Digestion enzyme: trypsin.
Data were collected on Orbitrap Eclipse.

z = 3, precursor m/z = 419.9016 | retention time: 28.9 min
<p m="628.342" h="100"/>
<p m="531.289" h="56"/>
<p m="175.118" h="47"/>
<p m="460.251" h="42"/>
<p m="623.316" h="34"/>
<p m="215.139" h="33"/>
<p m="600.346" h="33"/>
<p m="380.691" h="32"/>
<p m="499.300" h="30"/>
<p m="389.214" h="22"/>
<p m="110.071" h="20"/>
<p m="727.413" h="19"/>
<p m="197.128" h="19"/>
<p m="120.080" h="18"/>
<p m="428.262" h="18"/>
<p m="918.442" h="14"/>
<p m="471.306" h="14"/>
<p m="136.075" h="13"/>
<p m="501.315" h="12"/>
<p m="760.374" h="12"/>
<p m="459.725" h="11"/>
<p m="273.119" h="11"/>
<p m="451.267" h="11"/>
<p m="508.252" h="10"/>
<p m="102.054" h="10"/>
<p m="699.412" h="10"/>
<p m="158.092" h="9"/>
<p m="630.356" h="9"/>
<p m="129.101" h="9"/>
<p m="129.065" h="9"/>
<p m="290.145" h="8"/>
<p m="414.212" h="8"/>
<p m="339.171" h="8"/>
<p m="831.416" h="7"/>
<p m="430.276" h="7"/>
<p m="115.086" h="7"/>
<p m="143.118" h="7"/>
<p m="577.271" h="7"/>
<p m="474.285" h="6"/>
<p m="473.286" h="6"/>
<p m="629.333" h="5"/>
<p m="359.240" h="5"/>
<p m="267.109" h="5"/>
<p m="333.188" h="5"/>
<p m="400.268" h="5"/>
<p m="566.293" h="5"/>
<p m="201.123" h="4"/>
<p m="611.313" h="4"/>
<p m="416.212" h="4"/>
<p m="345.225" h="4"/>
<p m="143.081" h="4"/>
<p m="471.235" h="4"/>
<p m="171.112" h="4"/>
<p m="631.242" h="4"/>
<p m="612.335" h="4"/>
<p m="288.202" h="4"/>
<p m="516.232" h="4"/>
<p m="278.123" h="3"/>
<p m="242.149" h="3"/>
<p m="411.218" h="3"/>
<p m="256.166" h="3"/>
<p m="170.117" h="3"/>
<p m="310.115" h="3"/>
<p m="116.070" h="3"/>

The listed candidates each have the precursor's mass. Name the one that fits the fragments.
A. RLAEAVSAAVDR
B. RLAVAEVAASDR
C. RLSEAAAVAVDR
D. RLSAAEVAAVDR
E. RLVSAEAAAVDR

Option D. b and y ions with a match: 6 for A, 2 for B, 6 for C, 10 for D and 6 for E.

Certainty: firm, 99%
Matched peaks: 102.054 E immonium, 115.086 internal-AA-CO, 143.081 internal-AA, 143.118 internal-VA-CO, 158.092 y1-NH3, 171.112 internal-VA, 175.118 y1, 201.123 internal-LS, 242.149 internal-VAA, 273.119 y2-NH3, 290.145 y2, 389.214 y3, 400.268 a4, 428.262 b4, 460.251 y4, 471.306 a5, 499.300 b5, 531.289 y5, 600.346 a6, 611.313 b6-NH3, 628.342 b6, 630.356 y6, 699.412 a7, 727.413 b7
Another precursor seems to contribute: EIPSAHGDYIR (3+, m/z 419.88): 288.202 y2, 451.267 y3, 566.293 y4, 623.316 y5, 760.374 y6, 831.416 y7, 918.442 y8